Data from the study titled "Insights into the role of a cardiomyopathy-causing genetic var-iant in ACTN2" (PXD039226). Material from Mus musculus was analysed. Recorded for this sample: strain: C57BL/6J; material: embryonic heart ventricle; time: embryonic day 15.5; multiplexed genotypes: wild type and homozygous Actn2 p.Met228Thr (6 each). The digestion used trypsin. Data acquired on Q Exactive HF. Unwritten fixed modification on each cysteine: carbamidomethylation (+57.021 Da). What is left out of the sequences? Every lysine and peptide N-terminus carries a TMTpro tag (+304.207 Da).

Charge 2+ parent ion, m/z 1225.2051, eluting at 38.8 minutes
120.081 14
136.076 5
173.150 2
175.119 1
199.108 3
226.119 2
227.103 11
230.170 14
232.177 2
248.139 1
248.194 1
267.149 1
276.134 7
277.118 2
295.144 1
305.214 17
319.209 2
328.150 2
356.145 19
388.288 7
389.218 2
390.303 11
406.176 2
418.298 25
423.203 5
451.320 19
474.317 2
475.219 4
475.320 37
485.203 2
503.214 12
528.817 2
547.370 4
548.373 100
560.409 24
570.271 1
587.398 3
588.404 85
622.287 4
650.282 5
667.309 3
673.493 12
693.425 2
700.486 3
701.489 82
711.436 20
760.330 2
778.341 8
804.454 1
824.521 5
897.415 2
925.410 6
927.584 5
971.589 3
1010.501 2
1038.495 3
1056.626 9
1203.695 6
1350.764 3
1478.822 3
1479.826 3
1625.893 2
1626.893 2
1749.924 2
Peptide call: LGLIPEEFFQFLYPK - 99%
Chemical formula: C109[13C]14H183N19[15N]4O28 | Theoretical neutral mass: 2448.3954 Da | Species: Mus musculus | Measured neutral mass: 2448.396 Da | Stretches of unproven order: P5-E6
Fragment assignments: [(451.32, "y1"), (548.37, "y2"), (711.44, "y3"), (824.52, "y4"), (971.59, "y5"), (418.30, "b1"), (475.32, "b2"), (588.40, "b3"), (701.49, "b4"), (927.58, "b6"), (1056.63, "b7"), (1203.70, "b8"), (1350.76, "b9"), (1478.82, "b10"), (1625.89, "b11"), (693.43, "y3-H2O"), (390.30, "a1"), (560.41, "a3"), (673.49, "a4"), (199.11, "internal-PE-CO"), (227.10, "internal-PE"), (248.14, "internal-FQ-CO"), (267.15, "internal-FF-CO"), (276.13, "internal-FQ"), (277.12, "internal-EF"), (295.14, "internal-FF"), (356.15, "internal-PEE"), (389.22, "internal-QFL"), (423.20, "internal-FFQ"), (503.21, "internal-PEEF"), (570.27, "internal-FFQF"), (650.28, "internal-PEEFF"), (778.34, "internal-PEEFFQ"), (120.08, "Imm-F"), (136.08, "Imm-Y"), (305.21, "cleaved tag"), (1479.83, "b10 isotope"), (1626.89, "b11 isotope")]